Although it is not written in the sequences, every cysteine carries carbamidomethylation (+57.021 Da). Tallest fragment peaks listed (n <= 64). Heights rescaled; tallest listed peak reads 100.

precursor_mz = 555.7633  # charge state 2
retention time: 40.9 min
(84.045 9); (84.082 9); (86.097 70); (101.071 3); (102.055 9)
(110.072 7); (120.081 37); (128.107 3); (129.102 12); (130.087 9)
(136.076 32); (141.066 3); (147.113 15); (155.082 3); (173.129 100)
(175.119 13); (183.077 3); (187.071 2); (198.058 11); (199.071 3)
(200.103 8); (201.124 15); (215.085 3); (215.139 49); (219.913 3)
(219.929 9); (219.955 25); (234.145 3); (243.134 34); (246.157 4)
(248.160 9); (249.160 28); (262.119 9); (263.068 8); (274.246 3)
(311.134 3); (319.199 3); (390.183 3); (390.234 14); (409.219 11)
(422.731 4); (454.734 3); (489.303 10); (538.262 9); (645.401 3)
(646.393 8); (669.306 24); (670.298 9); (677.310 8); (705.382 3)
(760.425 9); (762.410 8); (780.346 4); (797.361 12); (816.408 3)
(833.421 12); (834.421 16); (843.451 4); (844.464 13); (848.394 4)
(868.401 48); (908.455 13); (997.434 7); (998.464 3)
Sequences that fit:
* LEAQMEYAR (strong)
Error: -4.9 ppm
Bond coverage: 8 of 8
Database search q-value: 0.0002
Order not shown by the fragments: none
Peaks accounted for: 86.10 -> immonium L/I | 215.14 -> a2 | 868.40 -> y7 | 243.13 -> b2 | 136.08 -> immonium Y | 669.31 -> y5 | 175.12 -> y1 | 797.36 -> y6 | 409.22 -> y3 | 538.26 -> y4 | 102.06 -> immonium E | 84.05 -> immonium E-18 | 997.43 -> y8 | 246.16 -> y2 | 101.07 -> immonium Q | 390.18 -> y6-18(2+)
Further peaks fit a co-eluting peptide: SIM(ox)DGVVAATK, charge 2, m/z 554.29; its peaks: 147.11 -> y1 | 201.12 -> b2 | 248.16 -> y2 | 319.20 -> y3 | 390.23 -> y4 | 489.30 -> y5 | 760.43 -> y8

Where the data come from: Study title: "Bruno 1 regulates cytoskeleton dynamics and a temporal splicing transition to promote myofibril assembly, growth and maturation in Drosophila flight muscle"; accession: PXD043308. Organism of origin: Drosophila melanogaster. Recorded for this sample: material: flight muscle. The digestion used trypsin. Instrument: Q Exactive HF (fragmentation by HCD).